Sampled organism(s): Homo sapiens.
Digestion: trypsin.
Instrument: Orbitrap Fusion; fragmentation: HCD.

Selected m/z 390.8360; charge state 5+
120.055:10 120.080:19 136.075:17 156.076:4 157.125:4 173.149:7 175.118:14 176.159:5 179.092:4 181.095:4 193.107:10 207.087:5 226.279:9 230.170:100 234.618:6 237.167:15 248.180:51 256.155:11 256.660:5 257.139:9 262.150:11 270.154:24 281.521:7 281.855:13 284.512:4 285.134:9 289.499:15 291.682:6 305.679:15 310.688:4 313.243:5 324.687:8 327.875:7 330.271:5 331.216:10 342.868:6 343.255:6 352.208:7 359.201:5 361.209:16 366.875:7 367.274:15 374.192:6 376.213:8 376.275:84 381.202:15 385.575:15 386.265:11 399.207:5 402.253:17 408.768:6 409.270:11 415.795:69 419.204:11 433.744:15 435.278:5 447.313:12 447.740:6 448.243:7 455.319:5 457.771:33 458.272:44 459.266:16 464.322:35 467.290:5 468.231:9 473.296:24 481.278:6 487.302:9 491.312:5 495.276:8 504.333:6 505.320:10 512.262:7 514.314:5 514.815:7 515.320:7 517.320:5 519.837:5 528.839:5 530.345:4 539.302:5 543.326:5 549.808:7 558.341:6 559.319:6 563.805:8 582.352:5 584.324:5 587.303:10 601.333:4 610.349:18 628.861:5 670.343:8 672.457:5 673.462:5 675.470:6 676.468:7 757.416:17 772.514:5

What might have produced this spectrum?
[+229.1629]-TAAHFHEPPK[+229.1629]K[+229.1629], probability 99%

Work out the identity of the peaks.
120.08 is immonium F | 230.17 is cleaved tag | 305.68 is b4(2+) | 331.22 is b1 | 374.19 is b8(3+) | 376.28 is y1 | 402.25 is b2 | 415.80 is y3(2+) | 447.74 is b6(2+) | 464.32 is y4(2+) | 512.26 is b7(2+) | 519.84 is y5-H2O(2+) | 528.84 is y5(2+) | 582.35 is a4 | 610.35 is b4 | 757.42 is b5

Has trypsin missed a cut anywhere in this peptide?
Yes, 1: after K10.

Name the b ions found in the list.
b1, b2, b4, b5, b6, b7 and b8.